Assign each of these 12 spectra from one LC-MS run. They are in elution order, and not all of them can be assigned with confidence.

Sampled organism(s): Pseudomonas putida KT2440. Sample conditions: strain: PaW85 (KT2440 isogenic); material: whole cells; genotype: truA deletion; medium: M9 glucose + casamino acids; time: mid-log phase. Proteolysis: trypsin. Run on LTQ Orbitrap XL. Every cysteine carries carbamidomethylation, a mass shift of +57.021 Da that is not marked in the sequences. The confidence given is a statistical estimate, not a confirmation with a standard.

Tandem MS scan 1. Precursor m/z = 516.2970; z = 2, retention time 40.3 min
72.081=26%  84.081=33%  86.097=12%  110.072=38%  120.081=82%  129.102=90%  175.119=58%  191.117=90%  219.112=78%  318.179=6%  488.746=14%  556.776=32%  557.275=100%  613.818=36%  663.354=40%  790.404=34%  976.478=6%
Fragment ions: nothing assigned
Top candidate: unidentified
Precursor neutral mass: 1030.579 Da

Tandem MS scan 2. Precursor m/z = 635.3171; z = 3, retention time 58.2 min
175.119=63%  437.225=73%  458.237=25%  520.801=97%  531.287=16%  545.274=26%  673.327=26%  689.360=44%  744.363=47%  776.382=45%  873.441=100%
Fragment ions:
175.119: y(1)
531.287: y(5)
689.360: y(7)
776.382: y(8)
873.441: y(9)
437.225: y(9)²⁺
744.363: b(6)
Top candidate: QEQTKEVSTPSSAADAVR (probable)
Elemental formula: C77H130N24O32
Precursor neutral mass: 1902.929 Da

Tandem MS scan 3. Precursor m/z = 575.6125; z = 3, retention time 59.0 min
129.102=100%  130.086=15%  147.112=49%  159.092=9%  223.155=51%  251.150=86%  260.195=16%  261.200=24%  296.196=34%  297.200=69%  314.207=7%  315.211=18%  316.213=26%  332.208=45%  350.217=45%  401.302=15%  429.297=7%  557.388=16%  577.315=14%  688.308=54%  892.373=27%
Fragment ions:
147.112: y(1)
892.373: y(7)
688.308: y(11)²⁺
251.150: b(2)
350.217: b(3)
129.102: y(1)-H2O
130.086: y(1)-NH3
332.208: b(3)-H2O
223.155: a(2)
159.092: immonium W
Top candidate: HLVPEKESDNENWK (probable)
Elemental formula: C75H113N21O26
Precursor neutral mass: 1723.816 Da

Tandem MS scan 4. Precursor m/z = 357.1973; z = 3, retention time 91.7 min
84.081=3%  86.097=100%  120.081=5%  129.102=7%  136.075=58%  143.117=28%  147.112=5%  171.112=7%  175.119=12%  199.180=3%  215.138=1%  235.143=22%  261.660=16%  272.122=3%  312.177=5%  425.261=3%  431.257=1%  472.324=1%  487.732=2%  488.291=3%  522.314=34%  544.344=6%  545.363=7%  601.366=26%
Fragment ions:
175.119: y(1)
312.177: y(2)
425.261: y(3)
522.314: y(4)
261.660: y(4)²⁺
235.143: a(2)
143.117: int. GL-CO
171.112: int. GL
272.122: int. VDG
86.097: immonium L/I
136.075: immonium Y
Top candidate: YVDGLPLHR (favoured)
Precursor neutral mass: 1068.570 Da

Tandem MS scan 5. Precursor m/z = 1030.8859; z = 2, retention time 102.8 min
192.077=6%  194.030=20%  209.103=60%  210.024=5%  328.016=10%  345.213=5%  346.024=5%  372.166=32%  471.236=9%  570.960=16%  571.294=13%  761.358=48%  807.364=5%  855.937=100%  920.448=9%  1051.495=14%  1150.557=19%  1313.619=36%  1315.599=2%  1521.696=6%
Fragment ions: nothing assigned
Top candidate: none found
Precursor neutral mass: 2059.757 Da

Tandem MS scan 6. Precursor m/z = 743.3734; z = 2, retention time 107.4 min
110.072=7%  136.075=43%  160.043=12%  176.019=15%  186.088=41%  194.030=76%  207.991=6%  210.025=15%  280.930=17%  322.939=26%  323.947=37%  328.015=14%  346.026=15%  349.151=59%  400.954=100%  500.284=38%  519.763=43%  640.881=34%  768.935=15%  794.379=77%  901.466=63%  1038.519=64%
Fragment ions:
901.466: y(8)
1038.519: y(9)
519.763: y(9)²⁺
186.088: b(2)
349.151: b(3)
110.072: immonium H
136.075: immonium Y
Top candidate: NAYVHGAWNLGQR (probable)
Elemental formula: C66H96N22O18
Precursor neutral mass: 1484.732 Da

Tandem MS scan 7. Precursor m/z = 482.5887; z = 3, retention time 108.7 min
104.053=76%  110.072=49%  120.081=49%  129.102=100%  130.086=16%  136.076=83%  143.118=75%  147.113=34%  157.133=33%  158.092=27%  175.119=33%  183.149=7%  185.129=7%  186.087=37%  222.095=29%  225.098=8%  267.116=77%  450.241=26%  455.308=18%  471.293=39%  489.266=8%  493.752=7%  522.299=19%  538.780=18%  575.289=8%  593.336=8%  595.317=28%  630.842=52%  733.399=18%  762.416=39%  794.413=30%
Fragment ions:
175.119: y(1)
538.780: y(9)²⁺
595.317: y(10)²⁺
630.842: y(11)²⁺
186.087: b(2)
158.092: a(2)
104.053: immonium M
Top candidate: NAALLVTMDGERR (probable)
Elemental formula: C59H104N20O20S
Precursor neutral mass: 1444.744 Da

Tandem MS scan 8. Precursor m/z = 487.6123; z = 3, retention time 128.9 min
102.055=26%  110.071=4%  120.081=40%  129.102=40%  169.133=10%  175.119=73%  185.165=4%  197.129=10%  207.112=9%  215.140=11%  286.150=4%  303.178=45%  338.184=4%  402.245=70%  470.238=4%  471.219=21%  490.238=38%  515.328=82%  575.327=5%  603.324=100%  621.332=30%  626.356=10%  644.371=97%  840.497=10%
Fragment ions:
175.119: y(1)
303.178: y(2)
402.245: y(3)
515.328: y(4)
644.371: y(5)
840.497: y(7)
621.332: b(5)
286.150: y(2)-NH3
626.356: y(5)-H2O
490.238: b(4)-H2O
603.324: b(5)-H2O
102.055: a(1)
215.140: a(2)
169.133: int. PV-CO
197.129: int. PV
110.071: immonium H
Top candidate: ELQHLPVELVQR (secure)
Elemental formula: C65H109N19O19
Precursor neutral mass: 1459.815 Da

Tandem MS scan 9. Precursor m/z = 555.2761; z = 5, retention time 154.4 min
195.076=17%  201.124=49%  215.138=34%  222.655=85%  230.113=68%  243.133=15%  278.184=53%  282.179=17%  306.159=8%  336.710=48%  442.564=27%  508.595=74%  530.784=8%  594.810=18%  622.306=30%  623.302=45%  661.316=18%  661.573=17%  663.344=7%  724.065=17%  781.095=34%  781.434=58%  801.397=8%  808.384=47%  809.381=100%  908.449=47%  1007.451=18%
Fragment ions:
222.655: y(3)²⁺
336.710: y(5)²⁺
530.784: y(9)²⁺
594.810: y(10)²⁺
663.344: y(11)²⁺
442.564: y(11)³⁺
508.595: y(13)³⁺
243.133: b(2)
215.138: a(2)
Top candidate: IEESFQRPFDPTHQAMADLDLRR (probable)
Elemental formula: C120H186N36O38S
Precursor neutral mass: 2771.344 Da

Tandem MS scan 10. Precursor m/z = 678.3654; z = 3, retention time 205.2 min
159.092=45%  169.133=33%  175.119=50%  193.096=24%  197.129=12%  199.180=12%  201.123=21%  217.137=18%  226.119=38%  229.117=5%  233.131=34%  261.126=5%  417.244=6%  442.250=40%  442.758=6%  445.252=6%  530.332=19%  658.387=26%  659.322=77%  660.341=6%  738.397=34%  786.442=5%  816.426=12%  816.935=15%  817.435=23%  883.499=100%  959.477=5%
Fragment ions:
175.119: y(1)
417.244: y(3)
530.332: y(4)
658.387: y(5)
786.442: y(6)
883.499: y(7)
442.250: y(7)²⁺
738.397: b(7)
226.119: int. PQ
159.092: immonium W
Top candidate: WPQLAAALGQNPQQLIER (probable)
Elemental formula: C91H145N27O26
Precursor neutral mass: 2032.074 Da

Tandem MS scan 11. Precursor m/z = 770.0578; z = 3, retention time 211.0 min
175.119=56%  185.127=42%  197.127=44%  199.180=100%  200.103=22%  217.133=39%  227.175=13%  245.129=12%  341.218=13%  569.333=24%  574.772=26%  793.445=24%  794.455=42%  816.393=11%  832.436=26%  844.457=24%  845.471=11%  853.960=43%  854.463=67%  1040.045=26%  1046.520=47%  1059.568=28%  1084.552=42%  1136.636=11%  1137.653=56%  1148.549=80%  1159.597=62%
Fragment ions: nothing assigned
Top candidate: no peptide assigned
Precursor neutral mass: 2307.152 Da

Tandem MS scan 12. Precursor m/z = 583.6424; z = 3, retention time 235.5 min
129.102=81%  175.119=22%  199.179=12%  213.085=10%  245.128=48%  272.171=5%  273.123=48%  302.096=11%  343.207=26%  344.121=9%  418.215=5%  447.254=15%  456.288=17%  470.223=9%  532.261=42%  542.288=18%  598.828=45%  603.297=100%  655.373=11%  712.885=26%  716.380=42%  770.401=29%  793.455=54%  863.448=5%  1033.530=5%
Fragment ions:
175.119: y(1)
418.215: y(3)
532.261: y(4)
603.297: y(5)
716.380: y(6)
863.448: y(7)
1033.530: b(9)
Top candidate: VKPEMLSTFLANWGR (uncertain); else IKPDMLSTFLANWGR (uncertain)
Precursor neutral mass: 1747.905 Da